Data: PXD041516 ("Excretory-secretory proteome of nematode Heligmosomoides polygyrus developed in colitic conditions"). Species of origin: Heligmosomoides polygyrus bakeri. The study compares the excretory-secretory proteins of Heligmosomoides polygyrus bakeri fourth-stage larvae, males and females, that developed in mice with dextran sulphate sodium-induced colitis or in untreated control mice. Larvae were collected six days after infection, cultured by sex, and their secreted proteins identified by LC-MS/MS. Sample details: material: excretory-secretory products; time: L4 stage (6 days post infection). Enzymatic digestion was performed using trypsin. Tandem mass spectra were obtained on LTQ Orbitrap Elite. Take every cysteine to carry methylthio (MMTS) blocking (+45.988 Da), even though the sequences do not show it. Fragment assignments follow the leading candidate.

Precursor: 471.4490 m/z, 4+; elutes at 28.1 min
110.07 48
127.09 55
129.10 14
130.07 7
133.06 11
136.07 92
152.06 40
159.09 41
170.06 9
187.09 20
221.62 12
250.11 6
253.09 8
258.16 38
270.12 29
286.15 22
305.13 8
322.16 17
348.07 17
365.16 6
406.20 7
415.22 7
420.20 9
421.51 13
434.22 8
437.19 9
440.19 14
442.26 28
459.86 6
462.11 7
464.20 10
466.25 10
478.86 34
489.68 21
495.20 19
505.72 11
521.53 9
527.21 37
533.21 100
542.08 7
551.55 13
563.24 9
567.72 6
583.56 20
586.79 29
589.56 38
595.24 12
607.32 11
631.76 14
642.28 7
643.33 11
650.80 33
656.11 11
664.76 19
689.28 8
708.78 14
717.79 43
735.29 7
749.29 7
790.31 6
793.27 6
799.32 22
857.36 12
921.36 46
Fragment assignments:
133.06  y1
270.12  y2
464.20  y4
365.16  y6²⁺
437.19  y8²⁺
631.76  y11²⁺
421.51  y11³⁺
689.28  y12²⁺
717.79  y13²⁺
478.86  y13³⁺
799.32  y14²⁺
533.21  y14³⁺
595.24  y15³⁺
286.15  b2
253.09  y2-NH3
708.78  y13-H2O²⁺
790.31  y14-H2O²⁺
258.16  a2
110.07  immonium H
159.09  immonium W
Candidate: VWYGDHDHSGHQGHHN 0.99
Molecular formula: C81H103N29O25 | Calculated monoisotopic mass: 1881.7680 Da | Precursor error: -0.6 ppm | Intensity explained: 39% | Backbone bonds with an ion: 10 of 15 | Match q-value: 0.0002 | Protein match: F-BAR domain-containing protein (HPBE_LOCUS9834, A0A3P7ZEG5) | Species: Heligmosomoides polygyrus | Termini: one end was not made by the enzyme